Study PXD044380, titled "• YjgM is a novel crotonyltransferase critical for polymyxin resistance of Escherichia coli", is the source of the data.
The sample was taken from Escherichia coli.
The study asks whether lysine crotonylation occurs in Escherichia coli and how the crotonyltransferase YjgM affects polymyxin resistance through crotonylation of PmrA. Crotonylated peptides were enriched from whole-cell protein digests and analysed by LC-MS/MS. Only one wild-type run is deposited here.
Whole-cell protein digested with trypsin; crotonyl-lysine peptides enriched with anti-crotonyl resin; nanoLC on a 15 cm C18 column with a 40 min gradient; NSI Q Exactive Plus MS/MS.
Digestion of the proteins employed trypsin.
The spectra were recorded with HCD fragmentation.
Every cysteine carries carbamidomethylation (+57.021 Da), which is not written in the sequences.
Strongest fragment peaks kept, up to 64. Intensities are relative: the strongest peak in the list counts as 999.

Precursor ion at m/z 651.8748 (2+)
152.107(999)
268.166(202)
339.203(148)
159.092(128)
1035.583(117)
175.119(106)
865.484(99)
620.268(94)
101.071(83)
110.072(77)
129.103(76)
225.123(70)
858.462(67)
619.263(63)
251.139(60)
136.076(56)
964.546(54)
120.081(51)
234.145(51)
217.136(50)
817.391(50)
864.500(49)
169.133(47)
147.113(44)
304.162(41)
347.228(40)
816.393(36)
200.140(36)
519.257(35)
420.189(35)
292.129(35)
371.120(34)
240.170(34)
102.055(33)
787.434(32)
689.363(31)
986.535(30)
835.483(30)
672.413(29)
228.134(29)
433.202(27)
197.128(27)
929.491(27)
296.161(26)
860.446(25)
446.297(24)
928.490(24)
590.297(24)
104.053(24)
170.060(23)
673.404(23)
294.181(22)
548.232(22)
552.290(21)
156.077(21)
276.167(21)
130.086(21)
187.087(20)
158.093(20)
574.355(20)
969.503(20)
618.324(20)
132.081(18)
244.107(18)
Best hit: AK[Crotonyl]AVYQQVISK
Posterior probability: 0.99
Other candidates: none in contention
Mods: crotonylation on K2 | Formula: C60H99N15O17 | Precursor mass error: +0.5 ppm | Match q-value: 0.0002 | Taxon: Escherichia coli | Measured neutral mass: 1301.735 Da | Order not shown by the fragments: A1-K2, Y5-Q6
Ion assignments:
152.107(999) [n/a]
268.166(202) [b2]
339.203(148) [b3]
159.092(128) [n/a]
1035.583(117) [y9]
175.119(106) [n/a]
865.484(99) [y7]
620.268(94) [n/a]
101.071(83) [Imm-Q]
110.072(77) [n/a]
129.103(76) [y1-H2O]
225.123(70) [n/a]
858.462(67) [n/a]
619.263(63) [n/a]
251.139(60) [b2-NH3]
136.076(56) [Imm-Y]
964.546(54) [y8]
120.081(51) [n/a]
234.145(51) [y2]
217.136(50) [n/a]
817.391(50) [n/a]
864.500(49) [n/a]
169.133(47) [n/a]
147.113(44) [y1]
304.162(41) [n/a]
347.228(40) [y3]
816.393(36) [n/a]
200.140(36) [n/a]
519.257(35) [internal-VYQQ]
420.189(35) [internal-YQQ]
292.129(35) [n/a]
371.120(34) [n/a]
240.170(34) [a2]
102.055(33) [n/a]
787.434(32) [n/a]
689.363(31) [n/a]
986.535(30) [n/a]
835.483(30) [n/a]
672.413(29) [n/a]
228.134(29) [n/a]
433.202(27) [n/a]
197.128(27) [n/a]
929.491(27) [n/a]
296.161(26) [n/a]
860.446(25) [n/a]
446.297(24) [y4]
928.490(24) [n/a]
590.297(24) [n/a]
104.053(24) [n/a]
170.060(23) [n/a]
673.404(23) [n/a]
294.181(22) [n/a]
548.232(22) [n/a]
552.290(21) [n/a]
156.077(21) [n/a]
276.167(21) [n/a]
130.086(21) [y1-NH3]
187.087(20) [n/a]
158.093(20) [n/a]
574.355(20) [y5]
969.503(20) [n/a]
618.324(20) [n/a]
132.081(18) [n/a]
244.107(18) [n/a]